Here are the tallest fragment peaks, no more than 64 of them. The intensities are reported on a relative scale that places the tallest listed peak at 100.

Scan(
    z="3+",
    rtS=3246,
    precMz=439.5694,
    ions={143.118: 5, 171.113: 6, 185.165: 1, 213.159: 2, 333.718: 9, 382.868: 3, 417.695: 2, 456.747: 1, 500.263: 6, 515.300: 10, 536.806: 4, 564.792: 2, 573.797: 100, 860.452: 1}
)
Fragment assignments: [(456.747, "y8^2"), (500.263, "y9^2"), (573.797, "y10^2"), (382.868, "y10^3"), (171.113, "b2"), (564.792, "y10-H2O^2"), (143.118, "a2")]
Top hit: AVFSEGITSLHR (confidence 90%)
Explained intensity: 81% | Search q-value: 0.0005 | Species: Mus musculus | Residues the ladder does not order: A1-V2, E5-R12

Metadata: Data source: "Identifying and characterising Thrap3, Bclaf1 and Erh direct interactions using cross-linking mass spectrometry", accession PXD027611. Organism of origin: Mus musculus. Recorded for this sample: strain: mouse embryonic stem cells; material: nuclear extract; treatment: DSSO cross-linking; extract: anti-ARID1A immunoprecipitation, high-pH reversed-phase fractionated. Proteins were digested with trypsin. Note that the data were acquired on Orbitrap Fusion Lumos with CID fragmentation.